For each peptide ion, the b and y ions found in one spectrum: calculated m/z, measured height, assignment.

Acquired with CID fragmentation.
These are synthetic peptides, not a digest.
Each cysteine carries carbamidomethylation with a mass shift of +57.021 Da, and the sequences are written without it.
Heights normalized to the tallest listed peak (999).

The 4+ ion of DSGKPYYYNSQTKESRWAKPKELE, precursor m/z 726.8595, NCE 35
mz=243.1214 | height=2 | assignment=b5^2
mz=260.0877 | height=3 | assignment=b3
mz=261.1445 | height=19 | assignment=y2
mz=272.1605 | height=8 | assignment=y7^3
mz=308.1711 | height=3 | assignment=y5^2
mz=334.1869 | height=15 | assignment=y8^3
mz=372.2185 | height=4 | assignment=y6^2
mz=386.2206 | height=1 | assignment=y9^3
mz=388.1827 | height=17 | assignment=b4
mz=390.1871 | height=13 | assignment=y3
mz=415.2313 | height=4 | assignment=y10^3
mz=458.2455 | height=7 | assignment=y11^3
mz=485.2354 | height=5 | assignment=b5
mz=500.9438 | height=24 | assignment=y12^3
mz=511.5721 | height=3 | assignment=b13^3
mz=518.2820 | height=8 | assignment=y4
mz=534.6264 | height=16 | assignment=y13^3
mz=544.7378 | height=21 | assignment=b9^2
mz=554.5862 | height=10 | assignment=b14^3
mz=577.3126 | height=7 | assignment=y14^3
mz=588.2538 | height=38 | assignment=b10^2
mz=606.3232 | height=53 | assignment=y15^3
mz=615.3348 | height=64 | assignment=y5
mz=622.3433 | height=197 | assignment=y10^2
mz=635.6306 | height=39 | assignment=b16^3
mz=644.3376 | height=59 | assignment=y16^3
mz=648.2988 | height=25 | assignment=b6
mz=652.2831 | height=1 | assignment=b11^2
mz=686.8646 | height=43 | assignment=y11^2
mz=698.6920 | height=297 | assignment=y17^3
mz=721.3361 | height=2 | assignment=b18^3
mz=743.4298 | height=24 | assignment=y6
mz=750.9121 | height=24 | assignment=y12^2
mz=753.0464 | height=54 | assignment=y18^3
mz=764.0344 | height=14 | assignment=b19^3
mz=796.3854 | height=30 | assignment=b20^3
mz=801.4359 | height=79 | assignment=y13^2
mz=811.3621 | height=64 | assignment=b7
mz=814.4669 | height=1 | assignment=y7
mz=831.3757 | height=87 | assignment=b14^2
mz=839.7518 | height=999 | assignment=y20^3
mz=865.4652 | height=138 | assignment=y14^2
mz=874.8917 | height=20 | assignment=b15^2
mz=882.0978 | height=58 | assignment=b22^3
mz=882.4501 | height=58 | assignment=y21^3
mz=901.4573 | height=50 | assignment=y22^3
mz=908.9813 | height=78 | assignment=y15^2
mz=919.7925 | height=32 | assignment=b23^3
mz=930.4680 | height=29 | assignment=y23^3
mz=966.0027 | height=90 | assignment=y16^2
mz=974.4254 | height=42 | assignment=b8
mz=1000.5462 | height=18 | assignment=y8
mz=1047.5343 | height=61 | assignment=y17^2
mz=1081.5005 | height=7 | assignment=b18^2
mz=1088.4684 | height=20 | assignment=b9
mz=1129.0660 | height=91 | assignment=y18^2
mz=1145.5480 | height=15 | assignment=b19^2
mz=1175.5004 | height=3 | assignment=b10
mz=1210.5977 | height=12 | assignment=y19^2
mz=1243.6793 | height=2 | assignment=y10
mz=1303.5590 | height=5 | assignment=b11
mz=1351.6823 | height=1 | assignment=y22^2
mz=1372.7219 | height=2 | assignment=y11
mz=1404.6067 | height=2 | assignment=b12
mz=1500.8169 | height=1 | assignment=y12
mz=1601.8646 | height=1 | assignment=y13

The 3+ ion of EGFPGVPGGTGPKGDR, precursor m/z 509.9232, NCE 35
mz=174.0873 | height=1 | assignment=y3^2
mz=175.1190 | height=4 | assignment=y1
mz=187.0713 | height=22 | assignment=b2
mz=238.1348 | height=1 | assignment=y4^2
mz=286.6612 | height=1 | assignment=y5^2
mz=290.1459 | height=2 | assignment=y2
mz=315.1719 | height=1 | assignment=y6^2
mz=334.1397 | height=86 | assignment=b3
mz=347.1674 | height=1 | assignment=y3
mz=365.6957 | height=1 | assignment=y7^2
mz=394.2065 | height=1 | assignment=y8^2
mz=422.7172 | height=8 | assignment=y9^2
mz=431.1925 | height=4 | assignment=b4
mz=471.2436 | height=999 | assignment=y10^2
mz=475.2623 | height=1 | assignment=y4
mz=488.2140 | height=4 | assignment=b5
mz=520.7778 | height=23 | assignment=y11^2
mz=549.2885 | height=119 | assignment=y12^2
mz=572.3151 | height=1 | assignment=y5
mz=587.2824 | height=18 | assignment=b6
mz=591.3011 | height=1 | assignment=b13^2
mz=597.8149 | height=849 | assignment=y13^2
mz=629.3365 | height=1 | assignment=y6
mz=671.3491 | height=7 | assignment=y14^2
mz=677.3253 | height=2 | assignment=b15^2
mz=684.3351 | height=1 | assignment=b7
mz=699.8599 | height=3 | assignment=y15^2
mz=730.3842 | height=1 | assignment=y7
mz=741.3566 | height=2 | assignment=b8
mz=787.4057 | height=1 | assignment=y8
mz=941.4799 | height=1 | assignment=y10

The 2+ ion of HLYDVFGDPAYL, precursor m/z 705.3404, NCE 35
mz=251.1503 | height=3 | assignment=b2
mz=295.1652 | height=72 | assignment=y2
mz=366.2024 | height=3 | assignment=y3
mz=388.1923 | height=1 | assignment=b6^2
mz=414.2136 | height=5 | assignment=b3
mz=416.7030 | height=2 | assignment=b7^2
mz=463.2551 | height=206 | assignment=y4
mz=474.2165 | height=3 | assignment=b8^2
mz=522.7429 | height=41 | assignment=b9^2
mz=529.2405 | height=11 | assignment=b4
mz=558.2615 | height=105 | assignment=b10^2
mz=578.2820 | height=16 | assignment=y5
mz=628.3090 | height=95 | assignment=b5
mz=635.3035 | height=49 | assignment=y6
mz=639.7931 | height=999 | assignment=b11^2
mz=775.3774 | height=83 | assignment=b6
mz=782.3719 | height=87 | assignment=y7
mz=832.3988 | height=20 | assignment=b7
mz=881.4404 | height=7 | assignment=y8
mz=947.4258 | height=264 | assignment=b8
mz=996.4673 | height=4 | assignment=y9
mz=1044.4785 | height=3 | assignment=b9
mz=1115.5156 | height=271 | assignment=b10
mz=1159.5306 | height=1 | assignment=y10
mz=1272.6146 | height=1 | assignment=y11
mz=1278.5790 | height=19 | assignment=b11

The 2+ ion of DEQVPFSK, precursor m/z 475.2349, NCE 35
mz=147.1128 | height=136 | assignment=y1
mz=234.1448 | height=406 | assignment=y2
mz=245.0768 | height=551 | assignment=b2
mz=289.1708 | height=145 | assignment=y5^2
mz=353.2001 | height=246 | assignment=y6^2
mz=373.1354 | height=952 | assignment=b3
mz=381.2133 | height=139 | assignment=y3
mz=417.7214 | height=130 | assignment=y7^2
mz=472.2038 | height=4 | assignment=b4
mz=478.2660 | height=5 | assignment=y4
mz=569.2566 | height=52 | assignment=b5
mz=577.3344 | height=745 | assignment=y5
mz=705.3930 | height=999 | assignment=y6
mz=716.3250 | height=101 | assignment=b6
mz=803.3570 | height=263 | assignment=b7
mz=834.4356 | height=1 | assignment=y7

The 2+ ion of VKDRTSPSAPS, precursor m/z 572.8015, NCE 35
mz=203.1026 | height=442 | assignment=y2
mz=228.1707 | height=30 | assignment=b2
mz=274.1397 | height=50 | assignment=y3
mz=343.1976 | height=24 | assignment=b3
mz=344.1928 | height=2 | assignment=b6^2
mz=361.1718 | height=7 | assignment=y4
mz=392.7192 | height=15 | assignment=b7^2
mz=458.2245 | height=137 | assignment=y5
mz=459.2198 | height=44 | assignment=y9^2
mz=471.7538 | height=313 | assignment=b9^2
mz=499.2987 | height=28 | assignment=b4
mz=520.2802 | height=375 | assignment=b10^2
mz=523.2673 | height=67 | assignment=y10^2
mz=545.2566 | height=76 | assignment=y6
mz=600.3464 | height=42 | assignment=b5
mz=687.3784 | height=66 | assignment=b6
mz=784.4312 | height=22 | assignment=b7
mz=802.4053 | height=33 | assignment=y8
mz=871.4632 | height=57 | assignment=b8
mz=917.4323 | height=94 | assignment=y9
mz=942.5003 | height=999 | assignment=b9
mz=1045.5272 | height=9 | assignment=y10

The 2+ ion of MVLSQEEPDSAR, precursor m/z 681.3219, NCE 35
mz=231.1162 | height=150 | assignment=b2
mz=246.1561 | height=15 | assignment=y2
mz=333.1881 | height=72 | assignment=y3
mz=344.2002 | height=121 | assignment=b3
mz=402.1801 | height=2 | assignment=y7^2
mz=431.2323 | height=67 | assignment=b4
mz=448.2150 | height=47 | assignment=y4
mz=466.2094 | height=51 | assignment=y8^2
mz=509.7254 | height=46 | assignment=y9^2
mz=545.2678 | height=905 | assignment=y5
mz=559.2908 | height=125 | assignment=b5
mz=566.2675 | height=999 | assignment=y10^2
mz=615.8017 | height=48 | assignment=y11^2
mz=674.3104 | height=285 | assignment=y6
mz=688.3334 | height=40 | assignment=b6
mz=803.3530 | height=583 | assignment=y7
mz=817.3760 | height=317 | assignment=b7
mz=914.4288 | height=57 | assignment=b8
mz=931.4116 | height=247 | assignment=y8
mz=1018.4436 | height=660 | assignment=y9
mz=1029.4557 | height=42 | assignment=b9
mz=1116.4878 | height=24 | assignment=b10
mz=1131.5277 | height=360 | assignment=y10
mz=1187.5249 | height=41 | assignment=b11
mz=1230.5961 | height=10 | assignment=y11

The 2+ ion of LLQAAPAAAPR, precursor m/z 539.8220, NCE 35
mz=175.1190 | height=6 | assignment=y1
mz=227.1754 | height=56 | assignment=b2
mz=243.1452 | height=5 | assignment=y5^2
mz=272.1717 | height=79 | assignment=y2
mz=291.6715 | height=39 | assignment=y6^2
mz=327.1901 | height=7 | assignment=y7^2
mz=343.2088 | height=82 | assignment=y3
mz=355.2340 | height=183 | assignment=b3
mz=414.2459 | height=143 | assignment=y4
mz=426.7379 | height=380 | assignment=y9^2
mz=483.2800 | height=57 | assignment=y10^2
mz=485.2831 | height=11 | assignment=y5
mz=497.3082 | height=776 | assignment=b5
mz=582.3358 | height=999 | assignment=y6
mz=594.3610 | height=11 | assignment=b6
mz=653.3729 | height=212 | assignment=y7
mz=665.3981 | height=15 | assignment=b7
mz=724.4100 | height=266 | assignment=y8
mz=736.4352 | height=66 | assignment=b8
mz=807.4723 | height=60 | assignment=b9
mz=852.4686 | height=85 | assignment=y9
mz=904.5251 | height=3 | assignment=b10

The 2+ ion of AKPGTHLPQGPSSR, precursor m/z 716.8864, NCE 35
mz=262.1510 | height=1 | assignment=y2
mz=297.1921 | height=2 | assignment=b3
mz=349.1830 | height=2 | assignment=y3
mz=353.2057 | height=1 | assignment=b7^2
mz=354.2136 | height=1 | assignment=b4
mz=421.2299 | height=1 | assignment=y8^2
mz=446.2358 | height=9 | assignment=y4
mz=455.2613 | height=5 | assignment=b5
mz=489.7594 | height=12 | assignment=y9^2
mz=494.2722 | height=1 | assignment=b10^2
mz=503.2572 | height=17 | assignment=y5
mz=540.2833 | height=7 | assignment=y10^2
mz=568.7940 | height=6 | assignment=y11^2
mz=586.3146 | height=28 | assignment=b12^2
mz=592.3202 | height=16 | assignment=b6
mz=617.3204 | height=999 | assignment=y12^2
mz=629.8306 | height=4 | assignment=b13^2
mz=631.3158 | height=10 | assignment=y6
mz=681.3679 | height=9 | assignment=y13^2
mz=705.4042 | height=78 | assignment=b7
mz=728.3686 | height=270 | assignment=y7
mz=802.4570 | height=2 | assignment=b8
mz=841.4526 | height=65 | assignment=y8
mz=930.5156 | height=12 | assignment=b9
mz=978.5115 | height=37 | assignment=y9
mz=987.5370 | height=7 | assignment=b10
mz=1079.5592 | height=5 | assignment=y10
mz=1084.5898 | height=1 | assignment=b11
mz=1136.5807 | height=13 | assignment=y11
mz=1171.6218 | height=2 | assignment=b12
mz=1233.6334 | height=39 | assignment=y12
mz=1258.6538 | height=6 | assignment=b13